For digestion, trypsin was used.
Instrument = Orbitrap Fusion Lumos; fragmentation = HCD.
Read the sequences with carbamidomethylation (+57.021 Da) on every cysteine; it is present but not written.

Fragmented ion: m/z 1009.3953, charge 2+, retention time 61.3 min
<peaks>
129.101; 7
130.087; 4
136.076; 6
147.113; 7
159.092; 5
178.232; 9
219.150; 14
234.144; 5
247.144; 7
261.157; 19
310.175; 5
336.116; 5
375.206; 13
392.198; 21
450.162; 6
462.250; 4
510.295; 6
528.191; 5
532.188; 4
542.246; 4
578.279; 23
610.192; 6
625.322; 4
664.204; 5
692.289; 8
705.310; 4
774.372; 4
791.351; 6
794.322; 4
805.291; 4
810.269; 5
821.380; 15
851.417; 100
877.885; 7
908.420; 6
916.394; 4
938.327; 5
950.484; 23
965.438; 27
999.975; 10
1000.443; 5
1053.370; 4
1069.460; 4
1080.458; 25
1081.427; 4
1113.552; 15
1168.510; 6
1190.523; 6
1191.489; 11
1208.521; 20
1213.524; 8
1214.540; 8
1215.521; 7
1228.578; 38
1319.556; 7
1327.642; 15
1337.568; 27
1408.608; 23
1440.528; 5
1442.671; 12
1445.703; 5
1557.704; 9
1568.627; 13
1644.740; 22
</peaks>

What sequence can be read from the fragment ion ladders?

The precursor sits at m/z 1009.3953 with charge 2+, so the neutral mass is 2016.776 Da.

For the y series, read from the C-terminus and start from water plus a proton (19.018):
y1 147.113: +128.095 = K
y2 261.157: +114.044 = N
y3 392.198: +131.041 = M
y4 578.279: +186.081 = W
y6 821.380: +243.101 = a gap that could be D + Q, or E + N, or G + W
y7 908.420: +87.040 = S
y8 965.438: +57.018 = G
y9 1080.458: +115.020 = D
y10 1208.521: +128.063 = Q
y11 1337.568: +129.047 = E
y12 1408.608: +71.040 = A
y13 1568.627: +160.019 = C(+57.02)
Last y ion to whole peptide (MH+): 449.16 = a gap that this step does not resolve

The b-ion series, read from the N-terminus, with a start of 1.007 (one proton):
b(n) 336.116: +335.109 = a gap that this step does not resolve
b(n) 450.162: +114.046 = N
b(n) 610.192: +160.030 = C(+57.02)
b(n) 810.269: +200.077 = a gap that could be A + E
b(n) 938.327: +128.058 = Q
b(n) 1053.370: +115.043 = D
b(n) 1440.528: +387.158 = a gap that this step does not resolve

Putting the steps together: {335.109}NCAEQDGS{243.101}WMNK. This is not a full sequence.

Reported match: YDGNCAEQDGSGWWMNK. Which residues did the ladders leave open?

335.109: YDG, 335.112 by calculation
243.101: GW, 243.101 by calculation
Whole peptide: calculated 2016.773 Da, measured 2016.776.

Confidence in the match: very high
Marked peaks: {"147.11": "y1", "261.16": "y2", "392.20": "y3", "578.28": "y4", "821.38": "y6", "908.42": "y7", "965.44": "y8", "1080.46": "y9", "1208.52": "y10", "1337.57": "y11", "1408.61": "y12", "1568.63": "y13", "336.12": "b3", "450.16": "b4", "610.19": "b5", "810.27": "b7", "938.33": "b8", "1053.37": "b9", "1440.53": "b13", "129.10": "y1-H2O", "130.09": "y1-NH3", "1190.52": "y10-H2O", "1191.49": "y10-NH3", "1319.56": "y11-H2O", "664.20": "b6-NH3", "136.08": "imm Y", "159.09": "imm W"}
Likely interfering peptide: FVQSDDVDYVPEDTVYK, 2+, precursor 1009.97. Ions: b2 247.14, y2 310.18, b3 375.21, y4 510.30, y5 625.32, b6 692.29, y7 851.42, y8 950.48, y9 1113.55, y10 1228.58, y11 1327.64, y12 1442.67, y13 1557.70, y14 1644.74